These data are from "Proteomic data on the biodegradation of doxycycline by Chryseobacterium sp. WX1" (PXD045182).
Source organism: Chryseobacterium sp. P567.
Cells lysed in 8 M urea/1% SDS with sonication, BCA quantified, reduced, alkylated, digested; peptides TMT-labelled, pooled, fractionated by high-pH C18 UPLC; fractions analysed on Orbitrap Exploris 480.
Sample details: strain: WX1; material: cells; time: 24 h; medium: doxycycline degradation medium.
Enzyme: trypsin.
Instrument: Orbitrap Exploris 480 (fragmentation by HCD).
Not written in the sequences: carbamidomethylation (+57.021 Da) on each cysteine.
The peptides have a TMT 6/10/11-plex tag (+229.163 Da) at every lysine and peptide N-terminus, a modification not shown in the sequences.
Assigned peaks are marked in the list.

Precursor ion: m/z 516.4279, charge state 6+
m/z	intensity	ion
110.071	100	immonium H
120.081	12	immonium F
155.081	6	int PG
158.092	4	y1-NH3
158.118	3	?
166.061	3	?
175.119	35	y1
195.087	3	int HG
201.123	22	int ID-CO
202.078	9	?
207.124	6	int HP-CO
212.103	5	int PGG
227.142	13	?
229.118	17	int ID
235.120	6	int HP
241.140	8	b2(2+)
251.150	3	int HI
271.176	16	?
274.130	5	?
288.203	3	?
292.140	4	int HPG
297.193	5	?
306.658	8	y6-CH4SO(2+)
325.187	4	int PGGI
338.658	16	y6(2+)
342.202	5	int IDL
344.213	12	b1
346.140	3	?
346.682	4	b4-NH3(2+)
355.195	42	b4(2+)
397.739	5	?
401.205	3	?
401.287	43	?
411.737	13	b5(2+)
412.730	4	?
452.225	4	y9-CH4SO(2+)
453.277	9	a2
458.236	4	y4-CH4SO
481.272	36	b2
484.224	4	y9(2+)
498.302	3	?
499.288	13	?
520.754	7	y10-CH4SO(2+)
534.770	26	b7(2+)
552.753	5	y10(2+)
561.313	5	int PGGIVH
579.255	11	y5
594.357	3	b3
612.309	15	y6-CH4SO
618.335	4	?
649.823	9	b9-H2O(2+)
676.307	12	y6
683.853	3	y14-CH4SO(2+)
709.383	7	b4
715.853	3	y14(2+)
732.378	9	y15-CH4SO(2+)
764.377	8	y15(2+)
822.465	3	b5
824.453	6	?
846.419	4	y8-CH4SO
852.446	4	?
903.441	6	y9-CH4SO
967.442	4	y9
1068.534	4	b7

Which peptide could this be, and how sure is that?
NHIDLMDFTLHPGGIVHGPHPGAM(ox)ER
Probability: 99%
Not ruled out: none close

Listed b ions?
b1, b2, b3, b4, b5 and b7.

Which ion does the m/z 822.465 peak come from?
m/z 822.465 = b5; the first 5 residues (NHIDL), charge 1+.

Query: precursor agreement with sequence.
Taking 516.4285 as the calculated m/z, the error equals -1.2 ppm.

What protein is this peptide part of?
Homogentisate 1,2-dioxygenase (AOB46_15965, A0A0N0ZU84, Chryseobacterium indologenes), residues 318 to 343; the same sequence is also encoded elsewhere (other genes: 5).